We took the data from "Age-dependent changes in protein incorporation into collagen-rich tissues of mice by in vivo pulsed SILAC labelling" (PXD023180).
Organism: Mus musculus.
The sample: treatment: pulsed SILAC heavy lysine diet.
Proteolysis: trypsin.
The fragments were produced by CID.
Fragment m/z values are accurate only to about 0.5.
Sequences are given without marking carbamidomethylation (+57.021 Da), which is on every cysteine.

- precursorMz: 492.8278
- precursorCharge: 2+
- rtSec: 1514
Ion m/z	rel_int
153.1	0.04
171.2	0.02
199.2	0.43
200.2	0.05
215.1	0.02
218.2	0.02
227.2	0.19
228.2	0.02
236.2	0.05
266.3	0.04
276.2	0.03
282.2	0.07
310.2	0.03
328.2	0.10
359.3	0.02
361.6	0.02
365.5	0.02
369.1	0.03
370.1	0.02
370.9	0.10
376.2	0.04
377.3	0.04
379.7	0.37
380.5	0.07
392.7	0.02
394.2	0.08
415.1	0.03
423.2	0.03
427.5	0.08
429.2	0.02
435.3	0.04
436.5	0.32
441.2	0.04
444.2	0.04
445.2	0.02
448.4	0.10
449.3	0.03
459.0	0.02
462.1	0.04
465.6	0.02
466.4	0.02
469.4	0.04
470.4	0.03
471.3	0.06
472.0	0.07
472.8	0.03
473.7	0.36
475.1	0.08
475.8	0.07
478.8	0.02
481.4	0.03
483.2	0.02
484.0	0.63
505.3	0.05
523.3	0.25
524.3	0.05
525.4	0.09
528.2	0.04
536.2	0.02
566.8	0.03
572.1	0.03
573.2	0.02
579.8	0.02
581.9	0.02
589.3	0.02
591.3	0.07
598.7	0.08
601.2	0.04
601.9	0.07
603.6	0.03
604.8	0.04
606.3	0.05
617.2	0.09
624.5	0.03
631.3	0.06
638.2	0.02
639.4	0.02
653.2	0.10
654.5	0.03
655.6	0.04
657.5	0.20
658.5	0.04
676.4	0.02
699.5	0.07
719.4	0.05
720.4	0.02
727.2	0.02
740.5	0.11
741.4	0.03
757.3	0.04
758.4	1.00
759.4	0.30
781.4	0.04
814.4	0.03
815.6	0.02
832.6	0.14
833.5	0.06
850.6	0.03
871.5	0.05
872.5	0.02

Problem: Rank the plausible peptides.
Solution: LLTK[Label:13C(6)]EQLK[Label:13C(6)]
Confidence: confident

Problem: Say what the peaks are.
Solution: y1+ 153.1, a2+ 199.2, b2+ 227.2, y2+ 266.3, b3-H2O+ 310.2, b3+ 328.2, y6-H2O++ 370.9, y6++ 379.7, y3+ 394.2, y7++ 436.5, parent-H2O++ 484.0, y4-H2O+ 505.3, y4+ 523.3, y4+ isotope 524.3, y5-H2O+ 639.4, y5+ 657.5, y5+ isotope 658.5, b6+ 719.4, b6+ isotope 720.4, y6-H2O+ 740.5, y6+ 758.4, y6+ isotope 759.4, b7+ 832.6, b7+ isotope 833.5, y7+ 871.5, y7+ isotope 872.5

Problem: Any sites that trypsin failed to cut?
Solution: No.

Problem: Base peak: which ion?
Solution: m/z 758.4 is labelled y6+, which refers to the last 6 residues (TKEQLK), charge 1+.

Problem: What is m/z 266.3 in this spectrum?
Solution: m/z 266.3 = y2+; the last 2 residues (LK), charge 1+.